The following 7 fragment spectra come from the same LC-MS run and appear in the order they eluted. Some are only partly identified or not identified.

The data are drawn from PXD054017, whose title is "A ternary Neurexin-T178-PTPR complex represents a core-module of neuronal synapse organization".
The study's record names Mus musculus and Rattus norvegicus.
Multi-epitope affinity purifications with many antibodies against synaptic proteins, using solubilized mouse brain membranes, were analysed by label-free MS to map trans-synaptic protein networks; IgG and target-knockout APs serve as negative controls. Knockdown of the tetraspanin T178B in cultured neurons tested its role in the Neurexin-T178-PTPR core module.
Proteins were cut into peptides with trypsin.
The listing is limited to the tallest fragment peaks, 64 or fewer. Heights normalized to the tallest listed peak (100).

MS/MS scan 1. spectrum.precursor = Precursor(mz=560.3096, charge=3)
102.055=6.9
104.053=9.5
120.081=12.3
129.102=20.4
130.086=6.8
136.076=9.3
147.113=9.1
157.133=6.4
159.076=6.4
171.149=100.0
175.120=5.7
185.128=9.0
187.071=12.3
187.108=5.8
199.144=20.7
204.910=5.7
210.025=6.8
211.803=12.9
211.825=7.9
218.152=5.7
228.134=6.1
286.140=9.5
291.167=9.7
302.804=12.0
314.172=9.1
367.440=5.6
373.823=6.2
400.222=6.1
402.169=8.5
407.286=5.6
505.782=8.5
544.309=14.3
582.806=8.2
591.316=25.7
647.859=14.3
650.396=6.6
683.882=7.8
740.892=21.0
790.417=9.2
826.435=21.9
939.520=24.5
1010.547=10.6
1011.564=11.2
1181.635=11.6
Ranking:
* VVDALGNAID[Dehydrated]GKGPVGSK (0.85)
Modifications: dehydration on D10
Monoisotopic mass: 1677.9050 Da
Backbone bonds with an ion: 11 of 17
Observed mass: 1677.907 Da
Fragment annotation: 171.149 a2 | 591.316 y13 2+ | 939.520 y10 | 826.435 y9 | 740.892 y16 2+ | 199.144 b2 | 129.102 y1-H2O | 544.309 y6 | 647.859 y14 2+ | 187.071 int DA | 1181.635 y13 | 1010.547 y11 | 291.167 y3 | 286.140 int VDA | 790.417 y17 2+ | 147.113 y1 | 314.172 b3 | 185.128 int AL | 505.782 y11 2+ | 582.806 y13-NH3 2+ | 130.086 y1-NH3 | 157.133 int AL-CO | 159.076 int DA-CO | 187.108 y4-NH3 2+

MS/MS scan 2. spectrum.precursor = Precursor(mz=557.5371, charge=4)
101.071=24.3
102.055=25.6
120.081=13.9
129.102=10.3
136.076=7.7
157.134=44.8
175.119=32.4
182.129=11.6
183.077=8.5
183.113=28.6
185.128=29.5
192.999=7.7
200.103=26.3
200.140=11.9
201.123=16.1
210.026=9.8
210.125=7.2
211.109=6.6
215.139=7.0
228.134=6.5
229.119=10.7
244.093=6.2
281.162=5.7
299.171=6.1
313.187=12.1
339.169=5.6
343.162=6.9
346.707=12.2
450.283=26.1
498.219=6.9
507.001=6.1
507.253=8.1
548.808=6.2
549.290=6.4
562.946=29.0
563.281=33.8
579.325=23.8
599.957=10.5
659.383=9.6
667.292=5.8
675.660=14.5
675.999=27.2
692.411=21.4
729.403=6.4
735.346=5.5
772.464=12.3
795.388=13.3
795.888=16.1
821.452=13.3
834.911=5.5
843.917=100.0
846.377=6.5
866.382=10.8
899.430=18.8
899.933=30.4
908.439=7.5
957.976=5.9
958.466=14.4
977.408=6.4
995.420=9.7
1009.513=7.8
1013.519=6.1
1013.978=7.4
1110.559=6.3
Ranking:
* LAQVEPGEH[Carbamidomethyl]VTGMELEFKR (0.60)
* LAQVEPGE[Carbamidomethyl]HVTGMELEFKR (0.10)
Observed mass: 2226.119 Da
Fragment annotation for the first candidate: 843.917 y14 2+ | 157.134 a2 | 563.281 y14 3+ isotope | 175.119 y1 | 899.933 y15-NH3 2+ | 185.128 b2 | 562.946 y14 3+ | 183.113 int VT-H2O | 200.103 int AQ | 450.283 y3 | 102.055 imm(E) | 101.071 imm(Q) | 579.325 y4 | 692.411 y5 | 899.430 y15-H2O 2+ | 201.123 int VT | 795.888 y13 2+ isotope | 120.081 imm(F) | 821.452 y6 | 795.388 y13 2+ | 346.707 y5 2+ | 313.187 b3 | 200.140 int QV-CO | 229.119 int VE | 1009.513 y8 | 908.439 y15 2+ | 211.109 int VE-H2O | 228.134 int QV | 1110.559 y9 | 299.171 int AQV | 957.976 y16 2+ | 281.162 y4-H2O 2+ | 834.911 y14-H2O 2+

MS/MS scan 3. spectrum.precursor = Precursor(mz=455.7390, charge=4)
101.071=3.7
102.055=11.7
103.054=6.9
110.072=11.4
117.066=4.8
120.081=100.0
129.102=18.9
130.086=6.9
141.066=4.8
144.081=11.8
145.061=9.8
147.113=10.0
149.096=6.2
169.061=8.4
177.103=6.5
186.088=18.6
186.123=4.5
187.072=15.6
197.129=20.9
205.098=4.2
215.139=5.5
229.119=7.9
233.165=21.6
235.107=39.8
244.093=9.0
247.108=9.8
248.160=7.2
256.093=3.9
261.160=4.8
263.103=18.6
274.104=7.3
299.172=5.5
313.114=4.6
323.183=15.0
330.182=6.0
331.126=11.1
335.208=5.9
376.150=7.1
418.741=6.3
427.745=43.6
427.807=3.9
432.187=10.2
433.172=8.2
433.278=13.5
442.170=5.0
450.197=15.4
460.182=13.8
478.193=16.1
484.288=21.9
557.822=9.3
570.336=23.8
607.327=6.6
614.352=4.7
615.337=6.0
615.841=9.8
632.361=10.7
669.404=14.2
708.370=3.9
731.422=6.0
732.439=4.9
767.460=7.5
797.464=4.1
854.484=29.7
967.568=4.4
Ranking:
* SGEGFIDFIGQVHK[Carbamidomethyl]TK (0.85)
Modifications: carbamidomethylation on K14
Monoisotopic mass: 1818.9264 Da
Backbone bonds with an ion: 14 of 15
Observed mass: 1818.927 Da
Fragment annotation: 120.081 imm(F) | 427.745 y7 2+ | 235.107 int DF-CO | 854.484 y7 | 570.336 y4 | 484.288 y8 2+ | 233.165 int FI-CO | 129.102 y1-H2O | 186.088 int GQ | 263.103 int DF | 478.193 b5 | 187.072 int GE | 450.197 a5 | 323.183 int HK[Carbamidomethyl] | 669.404 y5 | 460.182 b5-H2O | 433.278 y3 | 102.055 imm(E) | 110.072 imm(H) | 331.126 b4 | 147.113 y1 | 145.061 b2 | 557.822 y9 2+ | 244.093 int GEG | 169.061 int GE-H2O | 229.119 int ID | 274.104 b3 | 248.160 y2 | 130.086 y1-NH3 | 177.103 int GF-CO | 418.741 y7-H2O 2+ | 615.337 y10 2+ | 335.208 y5 2+ | 299.172 int IGQ | 261.160 int FI | 117.066 a2 | 313.114 b4-H2O | 967.568 y8 | 205.098 int GF | 797.464 y6 | 256.093 b3-H2O | 101.071 imm(Q)

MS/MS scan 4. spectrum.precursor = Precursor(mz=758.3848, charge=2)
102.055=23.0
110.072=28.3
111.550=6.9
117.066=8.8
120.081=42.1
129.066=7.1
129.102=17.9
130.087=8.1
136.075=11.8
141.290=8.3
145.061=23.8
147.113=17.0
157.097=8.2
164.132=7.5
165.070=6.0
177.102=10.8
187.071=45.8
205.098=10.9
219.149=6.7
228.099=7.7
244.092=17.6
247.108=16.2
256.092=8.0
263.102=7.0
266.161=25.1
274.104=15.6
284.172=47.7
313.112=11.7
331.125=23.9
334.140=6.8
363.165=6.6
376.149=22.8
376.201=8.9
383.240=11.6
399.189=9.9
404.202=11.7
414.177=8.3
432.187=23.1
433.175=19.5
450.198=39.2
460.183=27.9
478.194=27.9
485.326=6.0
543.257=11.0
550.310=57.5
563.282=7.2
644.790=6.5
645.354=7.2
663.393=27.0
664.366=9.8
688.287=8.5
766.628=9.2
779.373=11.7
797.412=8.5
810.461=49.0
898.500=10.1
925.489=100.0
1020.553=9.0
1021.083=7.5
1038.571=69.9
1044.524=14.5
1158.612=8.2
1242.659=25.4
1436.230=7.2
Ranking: none found
Observed mass: 1514.755 Da

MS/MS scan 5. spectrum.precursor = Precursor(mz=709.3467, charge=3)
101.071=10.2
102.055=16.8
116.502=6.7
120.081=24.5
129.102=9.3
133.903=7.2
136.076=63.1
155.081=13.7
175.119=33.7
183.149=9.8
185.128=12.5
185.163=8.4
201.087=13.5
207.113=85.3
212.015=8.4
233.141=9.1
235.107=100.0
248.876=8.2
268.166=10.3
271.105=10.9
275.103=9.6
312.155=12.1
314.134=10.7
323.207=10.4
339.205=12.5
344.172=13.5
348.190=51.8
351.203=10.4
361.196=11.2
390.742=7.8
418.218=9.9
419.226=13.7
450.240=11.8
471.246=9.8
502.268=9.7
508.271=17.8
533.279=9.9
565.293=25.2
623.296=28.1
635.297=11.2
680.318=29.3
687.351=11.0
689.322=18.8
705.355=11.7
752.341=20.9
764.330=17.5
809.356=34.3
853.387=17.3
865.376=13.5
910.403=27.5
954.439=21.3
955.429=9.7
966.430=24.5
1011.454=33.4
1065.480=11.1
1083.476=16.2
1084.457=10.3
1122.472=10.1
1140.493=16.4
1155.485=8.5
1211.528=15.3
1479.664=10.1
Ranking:
* AYIATQGPLAETTE[Carbamidomethyl]DFWR (0.35)
* AYIATQGPLAETTED[Carbamidomethyl]FWR (0.30)
Observed mass: 2125.018 Da
Fragment annotation for the first candidate: 235.107 b2 | 207.113 a2 | 136.076 imm(Y) | 348.190 b3 | 809.356 y5 | 175.119 y1 | 1011.454 y7 | 623.296 y4 | 910.403 y6 | 120.081 imm(F) | 508.271 y3 | 102.055 imm(E) | 1140.493 y8 | 1211.528 y9 | 419.226 b4 | 155.081 int GP | 201.087 int AE | 344.172 y2-NH3 | 185.128 int IA | 339.205 int GPLA | 312.155 y4 2+ | 705.355 b7 | 361.196 y2 | 687.351 b7-H2O | 268.166 int GPL | 101.071 imm(Q) | 1122.472 y8-H2O | 502.268 b5-H2O

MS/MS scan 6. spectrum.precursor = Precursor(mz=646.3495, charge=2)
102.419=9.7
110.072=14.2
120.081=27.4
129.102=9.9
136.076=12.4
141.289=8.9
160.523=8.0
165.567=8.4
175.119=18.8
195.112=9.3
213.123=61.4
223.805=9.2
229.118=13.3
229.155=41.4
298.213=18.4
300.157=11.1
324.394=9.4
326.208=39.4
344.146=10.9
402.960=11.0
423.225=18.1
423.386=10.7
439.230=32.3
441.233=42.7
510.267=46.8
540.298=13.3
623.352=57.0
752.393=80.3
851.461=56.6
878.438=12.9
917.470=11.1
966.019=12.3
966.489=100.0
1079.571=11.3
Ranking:
* [Formyl]-LALDVEIATYR (0.90)
Modifications: formylation on the N-terminus
Monoisotopic mass: 1290.6820 Da
Backbone bonds with an ion: 8 of 10
Observed mass: 1290.684 Da
Fragment annotation: 966.489 y8 | 752.393 y6 | 213.123 b2 | 623.352 y5 | 851.461 y7 | 510.267 y4 | 441.233 b4 | 326.208 b3 | 439.230 y3 | 175.119 y1 | 298.213 a3 | 423.225 b4-H2O | 229.118 int LD | 540.298 b5 | 136.076 imm(Y) | 1079.571 y9 | 300.157 int ALD | 344.146 int DVE | 195.112 b2-H2O

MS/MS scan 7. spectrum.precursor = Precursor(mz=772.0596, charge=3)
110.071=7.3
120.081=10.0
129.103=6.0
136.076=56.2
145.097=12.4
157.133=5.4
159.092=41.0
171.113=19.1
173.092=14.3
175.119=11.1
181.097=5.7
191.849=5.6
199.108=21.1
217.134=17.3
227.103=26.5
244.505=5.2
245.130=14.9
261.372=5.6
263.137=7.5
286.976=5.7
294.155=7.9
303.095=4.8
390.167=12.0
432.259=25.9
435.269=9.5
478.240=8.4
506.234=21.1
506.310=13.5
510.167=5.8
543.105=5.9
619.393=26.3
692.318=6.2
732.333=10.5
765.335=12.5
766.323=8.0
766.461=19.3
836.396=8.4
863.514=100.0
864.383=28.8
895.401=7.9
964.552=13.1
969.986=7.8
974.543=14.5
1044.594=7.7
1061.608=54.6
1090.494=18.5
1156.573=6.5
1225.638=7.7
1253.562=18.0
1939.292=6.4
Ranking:
* TAWPDHGVPEYPTPFLAFLR (0.99)
Modifications: none
Monoisotopic mass: 2313.1582 Da
Backbone bonds with an ion: 11 of 19
Observed mass: 2313.157 Da
Cleavage: one end was not made by the enzyme
Fragment annotation: 863.514 y7 | 136.076 imm(Y) | 1061.608 y9 | 159.092 imm(W) | 227.103 int PE | 619.393 y5 | 432.259 y7 2+ | 199.108 int PT | 506.234 int PDHGV | 766.461 y6 | 171.113 int PT-CO | 1090.494 b10 | 1253.562 b11 | 217.134 int PF-CO | 245.130 int PF | 173.092 b2 | 506.310 y4 | 964.552 y8 | 765.335 b7 | 145.097 a2 | 390.167 int PEY | 175.119 y1 | 120.081 imm(F) | 435.269 y3 | 294.155 int HGV | 969.986 y17-NH3 2+ | 1044.594 y9-NH3 | 110.071 imm(H) | 181.097 int PT-H2O